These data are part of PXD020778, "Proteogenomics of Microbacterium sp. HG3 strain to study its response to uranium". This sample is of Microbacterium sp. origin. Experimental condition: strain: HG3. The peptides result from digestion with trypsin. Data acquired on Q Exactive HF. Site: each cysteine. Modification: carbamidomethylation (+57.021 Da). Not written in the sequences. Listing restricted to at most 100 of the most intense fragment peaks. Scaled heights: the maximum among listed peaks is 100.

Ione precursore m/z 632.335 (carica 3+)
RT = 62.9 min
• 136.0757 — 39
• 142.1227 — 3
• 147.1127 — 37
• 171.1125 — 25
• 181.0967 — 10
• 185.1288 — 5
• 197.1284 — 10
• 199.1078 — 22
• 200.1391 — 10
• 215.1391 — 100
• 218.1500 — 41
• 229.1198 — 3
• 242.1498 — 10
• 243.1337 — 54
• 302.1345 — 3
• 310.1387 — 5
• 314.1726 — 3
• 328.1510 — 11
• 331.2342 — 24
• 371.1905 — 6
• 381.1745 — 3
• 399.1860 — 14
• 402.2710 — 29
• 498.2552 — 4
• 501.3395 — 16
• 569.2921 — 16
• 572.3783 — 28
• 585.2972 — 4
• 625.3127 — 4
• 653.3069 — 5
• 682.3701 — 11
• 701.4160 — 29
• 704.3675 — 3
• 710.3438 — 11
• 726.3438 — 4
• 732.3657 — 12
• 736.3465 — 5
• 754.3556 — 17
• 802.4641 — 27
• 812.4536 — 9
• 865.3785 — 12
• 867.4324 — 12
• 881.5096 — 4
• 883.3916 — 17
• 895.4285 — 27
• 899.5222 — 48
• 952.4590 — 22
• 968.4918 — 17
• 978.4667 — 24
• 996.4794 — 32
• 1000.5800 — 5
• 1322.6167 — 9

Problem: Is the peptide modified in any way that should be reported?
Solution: None to report.

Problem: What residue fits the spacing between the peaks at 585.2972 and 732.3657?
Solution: They sit 147.0685 apart, and that matches phenylalanine (F) (residue mass 147.0684).

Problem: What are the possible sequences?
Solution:
1. IEADRFYTPTEAVALAK (99%)

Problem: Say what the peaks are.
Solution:
| m/z | ion |
|---|---|
| 215.1391 | a2+ |
| 243.1337 | b2+ |
| 899.5222 | y9+ |
| 218.1500 | y2+ |
| 136.0757 | Imm-Y |
| 147.1127 | y1+ |
| 996.4794 | b8+ |
| 402.2710 | y4+ |
| 701.4160 | y7+ |
| 572.3783 | y6+ |
| 895.4285 | b7+ |
| 802.4641 | y8+ |
| 171.1125 | AV internal |
| 978.4667 | b8-H2O+ |
| 331.2342 | y3+ |
| 199.1078 | TP internal |
| 501.3395 | y5+ |
| 569.2921 | PTEAVA internal |
| 399.1860 | PTEA internal |
| 732.3657 | b6+ |
| 867.4324 | a7+ |
| 328.1510 | PTE internal |
| 200.1391 | y2-H2O+ |
| 181.0967 | TP-H2O internal |
| 242.1498 | AVA internal |
| 371.1905 | EAVA internal |
| 653.3069 | b11-H2O++ |
| 310.1387 | PTE-H2O internal |
| 1000.5800 | y10+ |
| 185.1288 | AL internal |
| 498.2552 | PTEAV internal |
| 881.5096 | y9-H2O+ |
| 585.2972 | b5+ |
| 314.1726 | b3+ |
| 302.1345 | TEA internal |
| 704.3675 | a6+ |

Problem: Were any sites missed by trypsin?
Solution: Cleavage was missed after R5, for a total of 1.

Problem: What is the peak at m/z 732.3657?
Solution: The ion at m/z 732.3657 is b6+, corresponding to the first 6 residues (IEADRF), charge 1+.

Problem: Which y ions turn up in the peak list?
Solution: y1, y2, y3, y4, y5, y6, y7, y8, y9 and y10.